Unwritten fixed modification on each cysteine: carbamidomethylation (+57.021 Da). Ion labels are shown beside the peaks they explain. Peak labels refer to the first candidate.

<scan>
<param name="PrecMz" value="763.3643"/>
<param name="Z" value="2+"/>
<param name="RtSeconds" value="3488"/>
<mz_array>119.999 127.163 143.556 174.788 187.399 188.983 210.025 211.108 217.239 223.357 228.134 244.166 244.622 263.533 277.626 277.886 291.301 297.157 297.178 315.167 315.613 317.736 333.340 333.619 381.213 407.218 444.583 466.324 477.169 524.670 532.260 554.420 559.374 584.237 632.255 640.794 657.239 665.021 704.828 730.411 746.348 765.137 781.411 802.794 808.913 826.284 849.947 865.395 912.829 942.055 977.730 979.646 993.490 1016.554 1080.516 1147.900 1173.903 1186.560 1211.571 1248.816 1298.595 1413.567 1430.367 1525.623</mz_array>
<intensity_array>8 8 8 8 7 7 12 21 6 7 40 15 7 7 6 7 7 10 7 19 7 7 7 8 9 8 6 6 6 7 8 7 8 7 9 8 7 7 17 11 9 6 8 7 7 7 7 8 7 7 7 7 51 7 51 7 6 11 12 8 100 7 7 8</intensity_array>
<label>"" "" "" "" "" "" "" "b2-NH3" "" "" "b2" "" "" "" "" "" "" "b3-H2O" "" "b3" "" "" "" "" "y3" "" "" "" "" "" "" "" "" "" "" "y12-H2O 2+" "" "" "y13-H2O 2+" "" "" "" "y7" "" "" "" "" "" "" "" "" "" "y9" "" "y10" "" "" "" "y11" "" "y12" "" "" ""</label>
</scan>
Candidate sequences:
1. VQSMSPDELSAYAK (prob. 90%)
Modified residues: none; Elemental formula: C65H104N16O24S; Calculated mass: 1524.7130 Da; Protein: Pyridoxal 5'-phosphate synthase subunit PdxS (pdxS, Q3ZZB8); Organism: Dehalococcoides mccartyi; Neutral mass: 1524.714 Da; Order taken from the database: V1-Q2, P6-D7, E8-A11, Y12-K14

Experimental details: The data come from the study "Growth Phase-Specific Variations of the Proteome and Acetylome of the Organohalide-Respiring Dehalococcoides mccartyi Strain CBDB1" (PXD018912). Species of origin: Dehalococcoides mccartyi CBDB1. Urea lysis with freeze/thaw and sonication, DTT/IAA, trypsin digestion, C18 desalting; acetyl-lysine peptides enriched with PTMScan antibody beads; nanoLC C18 100 min gradient, Orbitrap Fusion or Q Exactive HF, HCD data-dependent acquisition. The sample: strain: CBDB1; material: cells; medium: carbonate-buffered synthetic medium with acetate, hydrogen and 1,2,3-trichlorobenzene. Enzyme: trypsin.